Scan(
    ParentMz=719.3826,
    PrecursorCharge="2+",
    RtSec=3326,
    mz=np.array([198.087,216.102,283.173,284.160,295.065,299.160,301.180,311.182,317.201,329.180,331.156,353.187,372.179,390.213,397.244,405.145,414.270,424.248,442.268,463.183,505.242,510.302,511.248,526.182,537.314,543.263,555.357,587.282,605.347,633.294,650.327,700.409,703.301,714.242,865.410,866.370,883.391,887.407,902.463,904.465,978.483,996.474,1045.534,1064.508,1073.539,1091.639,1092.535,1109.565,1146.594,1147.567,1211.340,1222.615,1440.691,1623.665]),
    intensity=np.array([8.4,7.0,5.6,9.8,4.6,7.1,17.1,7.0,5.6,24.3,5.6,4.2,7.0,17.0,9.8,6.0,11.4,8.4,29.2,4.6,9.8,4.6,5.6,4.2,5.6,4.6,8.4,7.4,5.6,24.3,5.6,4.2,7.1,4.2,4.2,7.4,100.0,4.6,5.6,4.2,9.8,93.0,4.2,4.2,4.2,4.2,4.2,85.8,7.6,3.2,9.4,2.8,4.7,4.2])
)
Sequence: GSAILIYSQDQSR [99%]
Modifications: none; Calculated mass: 1436.7260 Da; Mass error: +17.2 ppm; Intensity explained: 69%; Backbone bonds with an ion: 7 of 12; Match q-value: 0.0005; Observed mass: 1436.751 Da
Fragment annotation:
  198.087 b3-H2O
  216.102 b3
  329.180 b4
  390.213 y3
  414.270 a5
  424.248 b5-H2O
  442.268 b5
  505.242 y4
  555.357 b6
  633.294 y5
  700.409 b7-H2O
  703.301 y6-NH3
  866.370 y7-NH3
  883.391 y7
  978.483 y8-H2O
  996.474 y8
  1092.535 y9-NH3
  1109.565 y9

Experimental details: In terms of species, the sample is from Arabidopsis thaliana. Digestion protease: trypsin. Measurements were performed with TripleTOF 5600 as the instrument.